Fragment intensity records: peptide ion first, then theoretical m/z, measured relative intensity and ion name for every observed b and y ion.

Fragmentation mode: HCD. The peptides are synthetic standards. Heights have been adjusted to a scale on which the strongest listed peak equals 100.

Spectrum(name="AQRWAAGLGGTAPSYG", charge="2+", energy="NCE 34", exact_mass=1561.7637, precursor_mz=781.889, peaks={200.10: (6, "b_2+"), 239.10: (50, "y_2+"), 326.13: (21, "y_3+"), 356.20: (17, "b_3+"), 423.19: (100, "y_4+"), 427.74: (5, "b_8++"), 494.22: (7, "y_5+"), 535.28: (4, "b_11++"), 542.28: (7, "b_4+"), 613.32: (14, "b_5+"), 684.36: (15, "b_6+"), 741.38: (16, "b_7+"), 854.46: (18, "b_8+"), 911.48: (9, "b_9+"), 968.51: (13, "b_10+"), 1069.55: (30, "b_11+"), 1140.59: (70, "b_12+"), 1324.68: (6, "b_14+")})

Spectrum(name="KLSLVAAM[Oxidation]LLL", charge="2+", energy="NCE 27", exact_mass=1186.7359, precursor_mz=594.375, peaks={132.10: (6, "y_1+"), 242.19: (1, "b_2+"), 245.19: (18, "y_2+"), 329.22: (1, "b_3+"), 342.23: (5, "b_7++"), 358.27: (2, "y_3+"), 415.74: (57, "b_8++"), 442.30: (3, "b_4+"), 472.29: (29, "b_9++"), 505.31: (2, "y_4+"), 528.83: (6, "b_10++"), 541.37: (14, "b_5+"), 576.34: (2, "y_5+"), 612.41: (6, "b_6+"), 647.38: (1, "y_6+"), 683.45: (11, "b_7+"), 746.45: (1, "y_7+"), 830.48: (54, "b_8+"), 943.56: (100, "b_9+"), 1056.65: (11, "b_10+")})

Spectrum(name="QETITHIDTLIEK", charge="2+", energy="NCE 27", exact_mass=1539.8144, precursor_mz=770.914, peaks={147.11: (53, "y_1+"), 258.11: (29, "b_2+"), 276.16: (84, "y_2+"), 359.16: (32, "b_3+"), 389.24: (39, "y_3+"), 472.24: (9, "b_4+"), 535.30: (26, "y_9++"), 591.84: (11, "y_10++"), 603.37: (43, "y_5+"), 642.36: (65, "y_11++"), 697.86: (10, "b_12++"), 706.89: (16, "y_12++"), 710.35: (11, "b_6+"), 718.40: (44, "y_6+"), 823.43: (12, "b_7+"), 831.48: (48, "y_7+"), 968.54: (85, "y_8+"), 1069.59: (100, "y_9+"), 1152.59: (16, "b_10+"), 1265.67: (34, "b_11+"), 1283.72: (51, "y_11+"), 1394.72: (9, "b_12+")})

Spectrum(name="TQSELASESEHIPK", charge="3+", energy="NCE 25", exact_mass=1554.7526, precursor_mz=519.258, peaks={147.11: (2, "y_1+"), 230.11: (25, "b_2+"), 244.17: (16, "y_2+"), 317.15: (2, "b_3+"), 355.70: (2, "y_6++"), 357.25: (2, "y_3+"), 420.22: (2, "y_7++"), 446.19: (1, "b_4+"), 463.73: (6, "y_8++"), 494.31: (2, "y_4+"), 499.25: (8, "y_9++"), 555.79: (11, "y_10++"), 559.27: (1, "b_5+"), 600.26: (2, "b_11++"), 620.31: (6, "y_11++"), 623.35: (1, "y_5+"), 630.31: (1, "b_6+"), 656.80: (2, "b_12++"), 663.83: (100, "y_12++"), 710.38: (6, "y_6+"), 727.86: (5, "y_13++"), 839.43: (3, "y_7+"), 926.46: (10, "y_8+"), 997.49: (7, "y_9+"), 1110.58: (2, "y_10+")})

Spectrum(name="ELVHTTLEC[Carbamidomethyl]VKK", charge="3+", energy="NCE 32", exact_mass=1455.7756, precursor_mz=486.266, peaks={147.11: (65, "y_1+"), 240.13: (11, "b_4++"), 243.13: (18, "b_2+"), 267.66: (14, "y_4++"), 275.21: (31, "y_2+"), 374.28: (10, "y_3+"), 388.72: (6, "y_6++"), 439.24: (5, "y_7++"), 462.25: (5, "b_8++"), 479.26: (6, "b_4+"), 489.77: (9, "y_8++"), 534.31: (52, "y_4+"), 558.30: (25, "y_9++"), 607.83: (15, "y_10++"), 655.84: (5, "b_11++"), 663.35: (100, "y_5+"), 681.36: (5, "b_6+"), 776.43: (33, "y_6+"), 877.48: (12, "y_7+"), 978.53: (13, "y_8+")})

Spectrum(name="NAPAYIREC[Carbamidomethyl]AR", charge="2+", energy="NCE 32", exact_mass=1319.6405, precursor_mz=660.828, peaks={175.12: (65, "y_1+"), 186.09: (27, "b_2+"), 283.14: (9, "b_3+"), 406.19: (30, "y_3+"), 484.24: (8, "y_7++"), 517.24: (9, "b_5+"), 535.23: (12, "y_4+"), 568.29: (100, "y_9++"), 603.81: (33, "y_10++"), 1146.54: (8, "b_10+")})

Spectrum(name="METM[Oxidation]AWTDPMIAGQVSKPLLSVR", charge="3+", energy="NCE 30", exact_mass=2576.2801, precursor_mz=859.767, peaks={175.12: (13, "y_1+"), 261.09: (40, "b_2+"), 274.19: (3, "y_2+"), 361.22: (8, "y_3+"), 362.14: (39, "b_3+"), 474.30: (4, "y_4+"), 499.82: (3, "y_9++"), 509.17: (8, "b_4+"), 563.85: (4, "y_10++"), 580.21: (11, "b_5+"), 592.36: (11, "y_11++"), 627.88: (15, "y_12++"), 684.44: (67, "y_6+"), 798.47: (100, "y_15++"), 812.54: (8, "y_7+"), 855.98: (27, "y_16++"), 899.57: (41, "y_8+"), 906.51: (56, "y_17++"), 998.64: (14, "y_9+"), 999.55: (37, "y_18++"), 1035.06: (28, "y_19++"), 1108.58: (7, "y_20++"), 1159.11: (26, "y_21++"), 1183.72: (39, "y_11+"), 1254.75: (39, "y_12+"), 1367.84: (10, "y_13+"), 1595.93: (7, "y_15+")})

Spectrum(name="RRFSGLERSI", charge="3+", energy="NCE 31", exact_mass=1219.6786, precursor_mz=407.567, peaks={132.10: (71, "y_1+"), 157.11: (22, "b_2++"), 219.13: (19, "y_2+"), 230.64: (9, "b_3++"), 274.16: (6, "b_4++"), 302.67: (8, "b_5++"), 359.21: (18, "b_6++"), 375.24: (26, "y_3+"), 423.73: (56, "b_7++"), 501.78: (8, "b_8++"), 504.28: (100, "y_4+"), 532.80: (7, "y_9++"), 617.36: (29, "y_5+"), 674.38: (43, "y_6+"), 761.42: (22, "y_7+"), 908.48: (15, "y_8+")})

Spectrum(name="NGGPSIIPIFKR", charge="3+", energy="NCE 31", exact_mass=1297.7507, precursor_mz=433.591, peaks={172.07: (17, "b_2+"), 175.12: (10, "y_1+"), 225.64: (1, "y_3++"), 229.09: (5, "b_3+"), 282.19: (1, "y_4++"), 303.21: (4, "y_2+"), 326.15: (1, "b_4+"), 330.71: (35, "y_5++"), 387.26: (6, "y_6++"), 413.18: (2, "b_5+"), 443.80: (1, "y_7++"), 450.28: (25, "y_3+"), 487.31: (4, "y_8++"), 526.26: (2, "b_6+"), 535.84: (6, "y_9++"), 563.37: (10, "y_4+"), 592.86: (2, "y_11++"), 639.35: (1, "b_7+"), 660.42: (100, "y_5+"), 773.50: (14, "y_6+"), 886.59: (5, "y_7+"), 973.62: (4, "y_8+")})

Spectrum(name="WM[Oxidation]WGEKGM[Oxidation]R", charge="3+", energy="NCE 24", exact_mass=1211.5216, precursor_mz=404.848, peaks={175.12: (7, "y_1+"), 190.09: (2, "y_3++"), 254.14: (7, "y_4++"), 318.66: (2, "y_5++"), 322.15: (2, "y_2+"), 334.12: (15, "b_2+"), 347.17: (52, "y_6++"), 379.18: (31, "y_3+"), 440.21: (76, "y_7++"), 446.19: (3, "b_7++"), 507.27: (9, "y_4+"), 513.73: (100, "y_8++"), 519.71: (2, "b_8++"), 520.20: (2, "b_3+"), 577.22: (1, "b_4+"), 636.31: (3, "y_5+"), 693.33: (15, "y_6+"), 706.27: (1, "b_5+"), 879.41: (1, "y_7+")})

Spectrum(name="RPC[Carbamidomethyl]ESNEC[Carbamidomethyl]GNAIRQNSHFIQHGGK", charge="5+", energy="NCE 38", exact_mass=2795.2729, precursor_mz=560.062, peaks={131.08: (6, "y_3++"), 147.11: (42, "y_1+"), 204.13: (24, "y_2+"), 207.60: (29, "b_3++"), 254.16: (100, "b_2+"), 261.16: (67, "y_3+"), 393.72: (6, "y_7++"), 398.21: (49, "y_4+"), 414.19: (73, "b_3+"), 462.25: (22, "y_8++"), 526.27: (40, "y_5+"), 543.23: (77, "b_4+"), 569.63: (15, "y_15+++"), 588.64: (60, "y_16+++"), 630.27: (48, "b_5+"), 639.36: (42, "y_6+"), 641.98: (24, "y_17+++"), 744.31: (47, "b_6+"), 786.43: (58, "y_7+"), 796.92: (12, "y_14++"), 853.95: (11, "y_15++"), 873.35: (19, "b_7+"), 923.48: (10, "y_8+"), 962.47: (10, "y_17++")})

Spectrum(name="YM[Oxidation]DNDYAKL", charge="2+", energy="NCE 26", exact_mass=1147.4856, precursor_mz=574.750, peaks={132.10: (7, "y_1+"), 260.20: (41, "y_2+"), 311.11: (32, "b_2+"), 331.23: (16, "y_3+"), 426.13: (9, "b_3+"), 493.22: (13, "y_8++"), 494.30: (15, "y_4+"), 509.20: (3, "b_8++"), 540.18: (4, "b_4+"), 609.32: (7, "y_5+"), 655.20: (17, "b_5+"), 723.37: (15, "y_6+"), 818.27: (9, "b_6+"), 838.39: (100, "y_7+"), 889.30: (23, "b_7+"), 985.43: (35, "y_8+"), 1017.40: (3, "b_8+")})